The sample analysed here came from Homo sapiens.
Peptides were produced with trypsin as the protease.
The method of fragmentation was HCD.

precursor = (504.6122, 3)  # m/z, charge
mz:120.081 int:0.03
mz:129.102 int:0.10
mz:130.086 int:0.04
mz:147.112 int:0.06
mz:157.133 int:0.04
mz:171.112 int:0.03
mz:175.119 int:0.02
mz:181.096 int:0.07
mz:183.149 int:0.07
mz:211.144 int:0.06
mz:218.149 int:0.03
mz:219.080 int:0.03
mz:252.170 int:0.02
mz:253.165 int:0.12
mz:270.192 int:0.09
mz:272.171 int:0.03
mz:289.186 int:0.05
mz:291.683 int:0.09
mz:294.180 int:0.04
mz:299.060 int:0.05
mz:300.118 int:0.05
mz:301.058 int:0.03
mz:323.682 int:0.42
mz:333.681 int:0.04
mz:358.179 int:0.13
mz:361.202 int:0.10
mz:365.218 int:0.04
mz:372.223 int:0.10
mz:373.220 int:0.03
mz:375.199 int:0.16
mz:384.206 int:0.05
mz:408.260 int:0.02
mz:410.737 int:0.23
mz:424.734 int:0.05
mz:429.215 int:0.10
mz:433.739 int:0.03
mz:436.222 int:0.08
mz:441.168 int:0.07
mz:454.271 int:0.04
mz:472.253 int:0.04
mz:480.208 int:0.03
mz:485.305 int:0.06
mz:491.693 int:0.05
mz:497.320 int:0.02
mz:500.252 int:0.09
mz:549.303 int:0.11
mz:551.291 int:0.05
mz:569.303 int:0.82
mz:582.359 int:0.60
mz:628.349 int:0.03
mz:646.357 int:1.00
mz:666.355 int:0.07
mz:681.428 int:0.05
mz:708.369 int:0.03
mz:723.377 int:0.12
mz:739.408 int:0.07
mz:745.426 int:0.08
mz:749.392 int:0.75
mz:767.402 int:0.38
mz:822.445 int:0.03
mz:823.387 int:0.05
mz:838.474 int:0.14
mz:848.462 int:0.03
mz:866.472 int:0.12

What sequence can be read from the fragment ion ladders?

The neutral mass of the precursor (m/z 504.6122, 3+) is 1510.815 Da.

Starting from water plus a proton (19.018), the y series reads from the C-terminus:
y1 147.112: +128.094 = K
y2 218.149: +71.037 = A
y3 289.186: +71.037 = A
y4 436.222: +147.036 = M(+15.99)
y5 549.303: +113.081 = L/I
y6 646.357: +97.054 = P
y7 745.426: +99.069 = V
Last y ion to MH+: 766.40 = a stretch that the mass alone does not identify

b series (read from the N-terminus; start 1.007, a proton):
b2 270.192: +269.185 = possibly L/I + R (order not shown)
b4 454.271: +184.079 = possibly P + S (order not shown)
b5 569.303: +115.032 = D
b6 666.355: +97.052 = P
b7 767.402: +101.047 = T
b8 866.472: +99.070 = V

Combined: [269.185 Da][184.079 Da]DPTVPLM(+15.99)AAK. These steps give only the mass of each gap. L is written for L/I.

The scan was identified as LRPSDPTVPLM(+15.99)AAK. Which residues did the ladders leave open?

Gap 269.185 -> LR (269.185)
Gap 184.079 -> PS (184.085)
Calculated mass 1510.818 Da; observed 1510.815 Da.

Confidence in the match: 99%
Marked peaks: y1 147.112, y2 218.149, y3 289.186, y4 436.222, y5 549.303, y6 646.357, y6++ 323.682, y7 745.426, y7++ 373.220, b2 270.192, b4 454.271, b5 569.303, b6 666.355, b6++ 333.681, b7 767.402, b7++ 384.206, b8 866.472, b8++ 433.739, y1-H2O 129.102, y1-NH3 130.086, y4-CH4SO 372.223, y5-CH4SO 485.305, y6-CH4SO 582.359, y6-CH4SO++ 291.683, y7-CH4SO 681.428, b2-NH3 253.165, b3-H2O++ 175.119, b5-H2O 551.291, b7-H2O 749.392, b7-H2O++ 375.199, b8-H2O 848.462, b8-H2O++ 424.734, a7 739.408, a8 838.474, internal-PL-CO 183.149, internal-PL 211.144, internal-M(+15.99)A 219.080, internal-PSD 300.118, internal-PLM(+15.99) 358.179, internal-PLM(+15.99)A 429.215, internal-PLM(+15.99)AA 500.252